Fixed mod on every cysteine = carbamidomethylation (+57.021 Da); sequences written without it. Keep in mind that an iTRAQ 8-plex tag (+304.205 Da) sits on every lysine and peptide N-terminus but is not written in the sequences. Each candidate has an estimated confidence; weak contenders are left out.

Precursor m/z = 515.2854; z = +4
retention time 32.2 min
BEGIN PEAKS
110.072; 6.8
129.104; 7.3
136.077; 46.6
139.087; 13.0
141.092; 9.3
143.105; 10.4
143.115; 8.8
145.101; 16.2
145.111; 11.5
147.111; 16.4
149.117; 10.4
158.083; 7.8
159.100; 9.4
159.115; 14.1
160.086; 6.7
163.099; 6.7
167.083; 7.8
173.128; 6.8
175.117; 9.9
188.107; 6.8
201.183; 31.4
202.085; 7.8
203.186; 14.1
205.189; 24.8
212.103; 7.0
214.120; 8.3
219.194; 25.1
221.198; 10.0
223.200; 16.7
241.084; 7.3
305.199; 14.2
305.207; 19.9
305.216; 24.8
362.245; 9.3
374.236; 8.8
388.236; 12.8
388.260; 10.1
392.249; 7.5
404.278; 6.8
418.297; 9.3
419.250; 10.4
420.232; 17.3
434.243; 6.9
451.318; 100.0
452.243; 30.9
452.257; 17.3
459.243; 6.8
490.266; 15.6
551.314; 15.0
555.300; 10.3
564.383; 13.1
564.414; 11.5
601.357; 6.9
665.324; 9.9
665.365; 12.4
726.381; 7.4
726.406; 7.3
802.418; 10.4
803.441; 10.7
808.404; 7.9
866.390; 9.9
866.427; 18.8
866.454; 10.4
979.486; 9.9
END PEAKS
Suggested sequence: M(ox)VNSNLASVEELK
Probability correct: 90%
Formula: C74[13C]14H152N22[15N]2O29S | Intensity explained: 21% | From protein: Pyruvate dehydrogenase E1 component subunit alpha (PDHA1, A0ABI7VXN4) | Position in protein: 331-343 | Protein's organism: Felis catus | Observed mass: 2057.112 Da
Peak assignments:
y_1+: 451.32
b_1+: 452.24
b_2+: 551.31
b_3-CH4SO+: 601.36
b_3+: 665.37
b_5+: 866.43

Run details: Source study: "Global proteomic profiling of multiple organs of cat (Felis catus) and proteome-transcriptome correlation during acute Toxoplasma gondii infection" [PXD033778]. Sample species: Felis catus. Digestion protease: trypsin. Data were collected on TripleTOF 5600.